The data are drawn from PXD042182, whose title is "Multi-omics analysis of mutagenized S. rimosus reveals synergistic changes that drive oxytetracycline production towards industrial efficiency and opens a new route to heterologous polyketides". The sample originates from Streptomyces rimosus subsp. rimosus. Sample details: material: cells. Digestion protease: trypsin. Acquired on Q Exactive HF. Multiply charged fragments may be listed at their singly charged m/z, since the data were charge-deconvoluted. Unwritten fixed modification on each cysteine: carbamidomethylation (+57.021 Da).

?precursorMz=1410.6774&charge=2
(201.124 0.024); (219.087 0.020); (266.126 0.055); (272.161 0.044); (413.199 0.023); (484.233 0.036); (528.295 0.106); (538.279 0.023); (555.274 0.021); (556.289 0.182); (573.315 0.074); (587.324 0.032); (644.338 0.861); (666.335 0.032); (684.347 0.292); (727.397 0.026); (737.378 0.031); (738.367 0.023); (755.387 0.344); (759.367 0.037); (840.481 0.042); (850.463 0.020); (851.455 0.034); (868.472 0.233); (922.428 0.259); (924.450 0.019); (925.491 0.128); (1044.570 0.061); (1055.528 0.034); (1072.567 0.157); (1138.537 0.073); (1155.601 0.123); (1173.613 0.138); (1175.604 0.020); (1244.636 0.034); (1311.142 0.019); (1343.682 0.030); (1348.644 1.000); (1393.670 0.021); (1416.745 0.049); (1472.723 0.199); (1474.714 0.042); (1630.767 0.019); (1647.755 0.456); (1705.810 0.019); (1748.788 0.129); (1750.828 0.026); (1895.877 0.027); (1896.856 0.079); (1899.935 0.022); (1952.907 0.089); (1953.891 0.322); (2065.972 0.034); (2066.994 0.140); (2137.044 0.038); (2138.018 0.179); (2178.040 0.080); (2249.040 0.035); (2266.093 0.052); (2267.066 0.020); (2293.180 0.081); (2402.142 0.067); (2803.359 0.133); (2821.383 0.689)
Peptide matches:
1. SIAFHQALGFTPSDPITDYDGPSLDR: 99%
Bonds covered: 15 of 25
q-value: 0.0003
Organism: Streptomyces rimosus
Stretches of unproven order: S1-I2, P12-D14, P15-D18, P22-R26
Fragment assignments: {"b2": 201.124, "HQ internal": 266.126, "b3": 272.161, "AFHQ internal": 484.233, "a5": 528.295, "b5-H2O": 538.279, "b5": 556.289, "y5": 587.324, "y6": 644.338, "b6-H2O": 666.335, "b6": 684.347, "b7-H2O": 737.378, "b7-NH3": 738.367, "b7": 755.387, "y7": 759.367, "a8": 840.481, "b8-H2O": 850.463, "b8-NH3": 851.455, "b8": 868.472, "y8": 922.428, "b9": 925.491, "a10": 1044.570, "b10-NH3": 1055.528, "b10": 1072.567, "b11-H2O": 1155.601, "b11": 1173.613, "y12": 1348.644, "b14": 1472.723, "y15": 1647.755, "y16": 1748.788, "y17": 1895.877, "y18": 1952.907, "y19": 2065.972, "y20": 2137.044, "y22": 2402.142}